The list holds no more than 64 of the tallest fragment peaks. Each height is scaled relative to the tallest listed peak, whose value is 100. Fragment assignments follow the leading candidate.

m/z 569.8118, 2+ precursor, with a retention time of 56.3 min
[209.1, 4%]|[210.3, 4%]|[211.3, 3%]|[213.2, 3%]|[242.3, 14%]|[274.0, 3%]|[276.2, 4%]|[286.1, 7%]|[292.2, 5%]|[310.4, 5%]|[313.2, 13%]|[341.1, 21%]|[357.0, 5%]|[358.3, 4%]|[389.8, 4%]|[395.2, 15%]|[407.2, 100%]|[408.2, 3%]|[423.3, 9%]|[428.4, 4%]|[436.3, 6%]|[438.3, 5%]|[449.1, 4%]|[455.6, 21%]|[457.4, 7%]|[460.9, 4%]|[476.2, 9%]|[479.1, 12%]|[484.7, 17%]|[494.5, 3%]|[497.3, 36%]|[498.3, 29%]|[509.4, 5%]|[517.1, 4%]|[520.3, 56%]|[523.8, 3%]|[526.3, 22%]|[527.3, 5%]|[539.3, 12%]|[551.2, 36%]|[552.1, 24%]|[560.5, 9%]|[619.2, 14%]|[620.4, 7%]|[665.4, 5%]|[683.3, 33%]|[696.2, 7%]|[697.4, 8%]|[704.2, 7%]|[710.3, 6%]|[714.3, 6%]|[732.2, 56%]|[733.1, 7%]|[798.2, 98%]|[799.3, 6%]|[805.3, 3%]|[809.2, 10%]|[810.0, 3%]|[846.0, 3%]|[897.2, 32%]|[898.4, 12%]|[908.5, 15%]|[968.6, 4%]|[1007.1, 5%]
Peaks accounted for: y3 +PER[Label:13C(6)] (407.2); y4 +L (520.3); y5 +Y (683.3); y6 +D (798.2); y7 +V (897.2); y8^2+ +A (484.7); b3 +GIA (242.3); b4 +V (341.1); b6 +DY (619.2); b7 +L (732.2); y2-18 (292.2); y5-18 (665.4); b5-18 (438.3); b7-18 (714.3); a4 (313.2); parent-18^2+ (560.5); y3 isotope (408.2); b6 isotope (620.4); b7 isotope (733.1); y6 isotope (799.3)
Proposed peptide: GIAVDYLPER[Label:13C(6)] (prob. 99%)
Modifications: a heavy SILAC label on R10
Elemental formula: C45[13C]6H81N13O16
Matched intensity: 56%
Backbone bonds with an ion: 6 of 9
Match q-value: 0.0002
From protein: Prolyl 4-hydroxylase subunit alpha-1 (P4ha1, Q60715)
Position in protein: 277-286
Taxon: Mus musculus
Order taken from the database: G1-I2, P8-R10

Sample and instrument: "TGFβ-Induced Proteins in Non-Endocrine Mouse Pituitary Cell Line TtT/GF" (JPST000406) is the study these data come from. The sample under study is from Mus musculus. Sample conditions: strain: TtT/GF; material: cultured cells; silac mix: vehicle (light) and TGFβ (heavy); fraction: fraction 3. The protein sample was treated with trypsin for digestion. Acquisition instrument: LTQ Orbitrap. The fragment scans are low resolution (about ±0.5 m/z).